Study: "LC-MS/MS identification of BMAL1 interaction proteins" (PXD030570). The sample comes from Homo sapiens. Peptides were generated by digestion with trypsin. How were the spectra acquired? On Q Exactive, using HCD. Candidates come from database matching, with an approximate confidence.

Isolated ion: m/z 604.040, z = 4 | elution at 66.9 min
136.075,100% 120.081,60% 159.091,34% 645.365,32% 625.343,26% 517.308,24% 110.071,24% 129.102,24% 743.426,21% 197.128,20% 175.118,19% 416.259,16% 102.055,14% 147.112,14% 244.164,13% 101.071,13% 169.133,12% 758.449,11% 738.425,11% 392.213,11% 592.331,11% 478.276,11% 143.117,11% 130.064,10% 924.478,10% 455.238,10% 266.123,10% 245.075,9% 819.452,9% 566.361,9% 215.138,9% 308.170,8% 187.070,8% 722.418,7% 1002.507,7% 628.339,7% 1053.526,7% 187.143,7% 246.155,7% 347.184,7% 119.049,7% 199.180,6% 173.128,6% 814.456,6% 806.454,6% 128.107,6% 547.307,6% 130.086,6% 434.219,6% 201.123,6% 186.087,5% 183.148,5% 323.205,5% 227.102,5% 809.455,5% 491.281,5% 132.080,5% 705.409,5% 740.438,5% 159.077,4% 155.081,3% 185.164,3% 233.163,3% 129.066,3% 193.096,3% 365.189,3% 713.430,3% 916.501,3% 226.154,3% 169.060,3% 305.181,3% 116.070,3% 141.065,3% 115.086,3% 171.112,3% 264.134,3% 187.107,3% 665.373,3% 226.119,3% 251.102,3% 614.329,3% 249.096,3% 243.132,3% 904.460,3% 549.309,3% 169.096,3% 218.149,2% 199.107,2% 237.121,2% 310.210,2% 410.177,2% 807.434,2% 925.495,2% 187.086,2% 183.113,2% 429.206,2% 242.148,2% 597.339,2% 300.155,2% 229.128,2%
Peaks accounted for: none made
Top candidate: unidentified
A peptide near this m/z would explain some peaks: HQVLFIADEIQTGLAR [z=3] - y(1) at 175.118, y(2) at 246.155, b(2) at 266.123, y(4) at 416.259, b(4) at 478.276, y(5) at 517.308, b(5) at 625.343, y(6) at 645.365, b(6) at 738.425, y(7) at 758.449